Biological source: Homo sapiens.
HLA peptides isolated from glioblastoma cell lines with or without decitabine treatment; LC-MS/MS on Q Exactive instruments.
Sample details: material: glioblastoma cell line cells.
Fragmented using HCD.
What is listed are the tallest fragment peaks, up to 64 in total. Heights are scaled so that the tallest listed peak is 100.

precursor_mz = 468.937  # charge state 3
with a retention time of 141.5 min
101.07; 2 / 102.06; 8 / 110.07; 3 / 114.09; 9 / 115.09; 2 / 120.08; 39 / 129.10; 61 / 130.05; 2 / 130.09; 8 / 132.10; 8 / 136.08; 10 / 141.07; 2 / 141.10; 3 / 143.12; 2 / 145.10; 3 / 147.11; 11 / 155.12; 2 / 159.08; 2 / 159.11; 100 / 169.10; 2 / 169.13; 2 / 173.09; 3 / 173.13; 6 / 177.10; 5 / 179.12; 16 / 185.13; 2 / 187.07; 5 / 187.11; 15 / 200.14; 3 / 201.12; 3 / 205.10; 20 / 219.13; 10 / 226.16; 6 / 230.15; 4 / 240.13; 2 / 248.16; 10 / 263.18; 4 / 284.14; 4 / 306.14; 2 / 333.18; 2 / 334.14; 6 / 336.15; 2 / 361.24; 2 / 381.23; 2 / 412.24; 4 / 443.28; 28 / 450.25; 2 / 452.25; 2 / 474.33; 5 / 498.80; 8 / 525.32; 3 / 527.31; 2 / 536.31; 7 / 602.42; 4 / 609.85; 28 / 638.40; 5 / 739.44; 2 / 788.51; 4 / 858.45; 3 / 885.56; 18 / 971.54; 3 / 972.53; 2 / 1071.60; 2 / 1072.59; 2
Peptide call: SVFGEPWKLITK - 99%
Theoretical neutral mass: 1403.7813 Da; Bonds covered: 9 of 11; Protein's organism: Homo sapiens; Precursor neutral mass: 1403.789 Da
What each peak is:
101.07; 2 unknown / 102.06; 8 Imm-E / 110.07; 3 unknown / 114.09; 9 unknown / 115.09; 2 unknown / 120.08; 39 Imm-F / 129.10; 61 y1-H2O / 130.05; 2 unknown / 130.09; 8 y1-NH3 / 132.10; 8 unknown / 136.08; 10 unknown / 141.07; 2 unknown / 141.10; 3 unknown / 143.12; 2 unknown / 145.10; 3 unknown / 147.11; 11 y1 / 155.12; 2 unknown / 159.08; 2 int GE-CO / 159.11; 100 a2 / 169.10; 2 b2-H2O / 169.13; 2 unknown / 173.09; 3 unknown / 173.13; 6 unknown / 177.10; 5 int FG-CO / 179.12; 16 unknown / 185.13; 2 unknown / 187.07; 5 int GE / 187.11; 15 b2 / 200.14; 3 unknown / 201.12; 3 unknown / 205.10; 20 int FG / 219.13; 10 unknown / 226.16; 6 unknown / 230.15; 4 y2-H2O / 240.13; 2 unknown / 248.16; 10 y2 / 263.18; 4 unknown / 284.14; 4 int PW / 306.14; 2 unknown / 333.18; 2 unknown / 334.14; 6 int FGE / 336.15; 2 unknown / 361.24; 2 y3 / 381.23; 2 unknown / 412.24; 4 int PWK / 443.28; 28 y7(2+) / 450.25; 2 unknown / 452.25; 2 unknown / 474.33; 5 y4 / 498.80; 8 y8-H2O(2+) / 525.32; 3 int PWKL / 527.31; 2 y9-H2O(2+) / 536.31; 7 y9(2+) / 602.42; 4 y5 / 609.85; 28 y10(2+) / 638.40; 5 int PWKLI / 739.44; 2 unknown / 788.51; 4 y6 / 858.45; 3 unknown / 885.56; 18 y7 / 971.54; 3 unknown / 972.53; 2 unknown / 1071.60; 2 unknown / 1072.59; 2 unknown